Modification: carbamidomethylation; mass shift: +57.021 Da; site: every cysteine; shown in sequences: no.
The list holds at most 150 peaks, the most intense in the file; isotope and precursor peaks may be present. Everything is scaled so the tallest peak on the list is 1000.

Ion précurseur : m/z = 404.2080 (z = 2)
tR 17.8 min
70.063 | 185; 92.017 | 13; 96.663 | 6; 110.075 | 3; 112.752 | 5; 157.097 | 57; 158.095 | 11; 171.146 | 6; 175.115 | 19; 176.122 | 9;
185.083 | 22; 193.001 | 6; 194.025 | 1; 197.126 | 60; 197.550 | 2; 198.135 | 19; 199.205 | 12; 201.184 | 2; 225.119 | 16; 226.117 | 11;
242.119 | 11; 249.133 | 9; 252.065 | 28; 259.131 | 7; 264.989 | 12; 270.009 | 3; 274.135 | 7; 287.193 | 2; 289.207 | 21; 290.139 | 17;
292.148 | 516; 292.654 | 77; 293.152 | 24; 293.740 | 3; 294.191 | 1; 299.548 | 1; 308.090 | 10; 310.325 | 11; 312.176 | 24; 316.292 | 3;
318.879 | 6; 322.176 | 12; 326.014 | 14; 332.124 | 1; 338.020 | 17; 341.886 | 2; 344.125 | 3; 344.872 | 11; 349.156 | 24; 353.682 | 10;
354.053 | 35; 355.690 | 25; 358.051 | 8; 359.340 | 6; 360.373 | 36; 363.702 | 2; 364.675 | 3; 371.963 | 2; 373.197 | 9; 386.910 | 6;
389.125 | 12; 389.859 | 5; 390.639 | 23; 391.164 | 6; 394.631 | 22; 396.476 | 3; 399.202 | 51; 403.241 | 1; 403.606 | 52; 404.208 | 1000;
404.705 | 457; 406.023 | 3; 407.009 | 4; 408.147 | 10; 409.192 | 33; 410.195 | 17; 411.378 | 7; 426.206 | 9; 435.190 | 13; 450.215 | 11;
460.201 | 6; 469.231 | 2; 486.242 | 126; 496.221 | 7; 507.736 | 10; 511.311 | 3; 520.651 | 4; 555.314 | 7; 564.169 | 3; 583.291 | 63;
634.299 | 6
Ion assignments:
404.208 precursor^2+
292.148 y5^2+
70.063 immonium P
486.242 y4
583.291 y5
197.126 a2
399.202 y3
312.176 y2
175.115 y1
225.119 b2
322.176 b3
158.095 y1-NH3
Top hit: [Gln->pyro-Glu]-QIPSSHR
Reliability: 0.90
Mods: cyclisation to pyroglutamate on the N-terminus; Calculated mass: 806.4035 Da; Precursor mass error: -2.5 ppm; Share of listed intensity explained: 60%; Cleavages seen: 5 of 6; From protein: Large ribosomal subunit protein uL5 (rpl5, P50557); Protein positions: 146-152; Species: Haloferax mediterranei; Stretches of unproven order: Q1-I2

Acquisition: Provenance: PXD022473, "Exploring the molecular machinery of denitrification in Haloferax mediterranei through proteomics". Species sampled: Haloferax mediterranei ATCC 33500. Recorded for this sample: strain: R-4 (ATCC 33500); material: membrane fraction (detergent micelles); genotype: wild type; treatment: anaerobic with 50 mM nitrate (denitrifying); time: 6 days anaerobic incubation; medium: 20% salt water with 0.5% yeast extract; extract: Triton X-100 solubilised membrane proteins; method: reversed-phase peptide LC, positive ESI QTOF, Auto MS/MS. Digestion protease: trypsin. Method used for fragmentation: CID.